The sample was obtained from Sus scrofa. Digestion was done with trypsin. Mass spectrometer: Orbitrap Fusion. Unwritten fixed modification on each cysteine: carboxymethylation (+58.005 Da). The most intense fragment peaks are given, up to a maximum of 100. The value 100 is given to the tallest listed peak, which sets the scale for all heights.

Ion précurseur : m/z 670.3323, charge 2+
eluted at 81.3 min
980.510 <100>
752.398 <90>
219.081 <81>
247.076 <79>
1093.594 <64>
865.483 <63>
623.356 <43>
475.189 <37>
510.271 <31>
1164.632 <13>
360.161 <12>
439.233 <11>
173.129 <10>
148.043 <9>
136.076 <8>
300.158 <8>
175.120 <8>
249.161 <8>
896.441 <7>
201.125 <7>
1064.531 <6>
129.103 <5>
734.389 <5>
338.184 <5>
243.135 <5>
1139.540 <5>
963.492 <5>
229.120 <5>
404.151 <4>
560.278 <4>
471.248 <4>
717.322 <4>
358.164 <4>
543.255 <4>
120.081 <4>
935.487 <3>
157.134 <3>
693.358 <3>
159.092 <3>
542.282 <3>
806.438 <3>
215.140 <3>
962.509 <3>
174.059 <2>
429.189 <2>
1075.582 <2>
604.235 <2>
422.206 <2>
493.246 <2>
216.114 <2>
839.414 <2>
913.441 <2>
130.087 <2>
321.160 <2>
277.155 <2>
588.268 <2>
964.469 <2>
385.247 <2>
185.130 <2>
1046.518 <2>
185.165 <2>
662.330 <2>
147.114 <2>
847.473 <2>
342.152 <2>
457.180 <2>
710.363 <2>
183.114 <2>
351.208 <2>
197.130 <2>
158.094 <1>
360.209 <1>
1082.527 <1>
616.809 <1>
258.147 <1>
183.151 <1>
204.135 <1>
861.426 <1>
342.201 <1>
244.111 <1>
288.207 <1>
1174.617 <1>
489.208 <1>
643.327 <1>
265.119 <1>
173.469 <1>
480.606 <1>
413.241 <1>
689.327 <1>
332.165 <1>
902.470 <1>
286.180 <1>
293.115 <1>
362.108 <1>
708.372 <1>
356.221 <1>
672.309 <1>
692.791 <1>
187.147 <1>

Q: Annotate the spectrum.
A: 136.076 (Imm-Y), 148.043 (a1), 157.134 (int. AL-CO), 158.094 (y1-NH3), 175.120 (y1), 185.130 (int. AL), 201.125 (int. LD-CO), 215.140 (int. IE-CO), 219.081 (a2), 229.120 (int. LD), 243.135 (int. IE), 247.076 (b2), 265.119 (int. TY), 286.180 (int. IAT), 300.158 (int. ALD), 321.160 (y2-NH3), 332.165 (a3), 338.184 (y2), 342.152 (b3-H2O), 342.201 (int. LDI), 356.221 (int. IEI), 358.164 (int. DIE), 360.161 (b3), 413.241 (int. ALDI), 422.206 (y3-NH3), 439.233 (y3), 457.180 (b4-H2O), 471.248 (int. LDIE), 475.189 (b4), 493.246 (y4-NH3), 510.271 (y4), 560.278 (a5), 588.268 (b5), 623.356 (y5), 717.322 (b6), 734.389 (y6-H2O), 752.398 (y6), 847.473 (y7-H2O), 865.483 (y7), 962.509 (y8-H2O), 963.492 (y8-NH3), 980.510 (y8), 1075.582 (y9-H2O), 1093.594 (y9), 1164.632 (y10)

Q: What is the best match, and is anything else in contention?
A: (+27.99)-M(+15.99)ALDIEIATYR, strong

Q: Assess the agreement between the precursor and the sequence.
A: Calculated m/z 670.3318 implies an error of +0.8 ppm.

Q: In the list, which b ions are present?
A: b2, b3, b4, b5 and b6.